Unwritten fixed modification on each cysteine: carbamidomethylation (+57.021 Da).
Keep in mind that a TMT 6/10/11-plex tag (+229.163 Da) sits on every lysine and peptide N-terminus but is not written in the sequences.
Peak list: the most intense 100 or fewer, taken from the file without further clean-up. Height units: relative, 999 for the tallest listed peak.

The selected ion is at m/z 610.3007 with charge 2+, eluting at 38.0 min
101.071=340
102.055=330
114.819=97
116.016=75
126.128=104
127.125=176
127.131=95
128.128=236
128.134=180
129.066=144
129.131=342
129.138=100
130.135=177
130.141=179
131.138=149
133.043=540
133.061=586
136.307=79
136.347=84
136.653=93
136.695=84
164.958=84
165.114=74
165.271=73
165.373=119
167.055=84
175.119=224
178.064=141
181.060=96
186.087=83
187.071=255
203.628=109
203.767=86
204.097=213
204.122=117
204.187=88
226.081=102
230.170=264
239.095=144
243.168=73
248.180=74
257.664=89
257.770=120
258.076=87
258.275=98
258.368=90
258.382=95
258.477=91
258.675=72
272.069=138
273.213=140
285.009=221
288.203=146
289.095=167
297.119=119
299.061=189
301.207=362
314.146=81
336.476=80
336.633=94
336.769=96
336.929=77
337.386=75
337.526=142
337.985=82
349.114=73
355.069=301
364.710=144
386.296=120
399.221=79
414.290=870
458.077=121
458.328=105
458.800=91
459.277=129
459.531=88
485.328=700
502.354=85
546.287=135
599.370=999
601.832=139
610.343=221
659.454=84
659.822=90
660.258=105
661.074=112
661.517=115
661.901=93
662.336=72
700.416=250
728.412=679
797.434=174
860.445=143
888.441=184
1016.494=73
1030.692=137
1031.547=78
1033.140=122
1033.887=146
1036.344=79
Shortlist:
- AIANECQAN (0.99)
Modified residues: only the fixed ones; Chemical formula: C46[13C]4H83N14[15N]O18S; Backbone bonds with an ion: 8 of 8; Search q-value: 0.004; Source protein: Transitional endoplasmic reticulum ATPase (Vcp, Q01853); Position in protein: 530-538; Organism: Mus musculus; Neutral mass: 1218.587 Da
Identified fragments:
y1 +N	133.061
y2 +A	204.097
b1 +A	301.207
b2 +I	414.290
b3 +A	485.328
b4 +N	599.370
b5 +E	728.412
b6 +C	888.441
b7 +Q	1016.494
y2-18	186.087
y2-17	187.071
y3-18	314.146
a1	273.213
a2	386.296
a5	700.416
a6	860.445
imm Q	101.071
imm E	102.055
imm C(cam)	133.043
cleaved tag	230.170
reporter	126.128
reporter	127.125
reporter	127.131
reporter	128.128
reporter	128.134
reporter	129.131
reporter	129.138
reporter	130.135
reporter	130.141
reporter	131.138

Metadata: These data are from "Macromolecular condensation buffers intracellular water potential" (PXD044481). Sample source (organism): Mus musculus. Conditions of this sample: material: primary lung fibroblasts; tmt channels: control, hypoosmotic, hyperosmotic, low temperature, high temperature (duplicates) mixed in one run. Proteolytic enzyme: trypsin. Fragmentation by HCD; spectra measured on Q Exactive.